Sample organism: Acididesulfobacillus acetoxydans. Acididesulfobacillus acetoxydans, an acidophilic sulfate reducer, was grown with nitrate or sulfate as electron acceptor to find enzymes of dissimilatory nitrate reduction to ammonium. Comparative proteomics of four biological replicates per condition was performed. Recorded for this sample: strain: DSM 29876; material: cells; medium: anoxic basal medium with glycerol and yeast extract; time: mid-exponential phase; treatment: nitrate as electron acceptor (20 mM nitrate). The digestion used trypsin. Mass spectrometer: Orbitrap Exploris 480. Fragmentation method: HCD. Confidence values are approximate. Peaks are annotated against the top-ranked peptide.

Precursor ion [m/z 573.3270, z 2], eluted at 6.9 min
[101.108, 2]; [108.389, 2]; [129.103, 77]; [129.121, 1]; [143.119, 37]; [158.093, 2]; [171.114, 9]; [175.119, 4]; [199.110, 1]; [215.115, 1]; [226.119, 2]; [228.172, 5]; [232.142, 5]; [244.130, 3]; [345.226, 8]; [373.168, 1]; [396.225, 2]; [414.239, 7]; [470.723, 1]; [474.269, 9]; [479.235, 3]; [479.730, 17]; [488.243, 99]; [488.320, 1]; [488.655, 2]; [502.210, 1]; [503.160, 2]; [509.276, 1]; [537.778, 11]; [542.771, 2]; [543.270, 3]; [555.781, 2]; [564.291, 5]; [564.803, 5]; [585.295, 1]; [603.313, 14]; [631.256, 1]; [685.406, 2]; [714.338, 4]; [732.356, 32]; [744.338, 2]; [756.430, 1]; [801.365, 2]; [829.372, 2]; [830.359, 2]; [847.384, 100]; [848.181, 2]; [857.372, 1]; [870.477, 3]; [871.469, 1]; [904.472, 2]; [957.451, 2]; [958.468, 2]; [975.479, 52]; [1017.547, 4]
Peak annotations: a1 101.108 | y1-NH3 158.093 | y1 175.119 | y9^2 509.276 | p-NH3^2 564.803 | y6 685.406 | y7 756.430 | y8 870.477 | y9 1017.547
Interpretation: KFNAGEKVPR
Reliability: good, 90%
PTMs: none
Molecular formula: C51H84N16O14
Backbone bonds with an ion: 5 of 9
Species: Acididesulfobacillus acetoxydans
Order taken from the database: G5-P9
Likely also present: AVKDEEEIGR, 2+, precursor 573.30. Ions: b2 171.114 | y2 232.142 | y3 345.226 | y4 474.269 | y5 603.313 | y6 732.356 | b7 801.365 | y8 975.479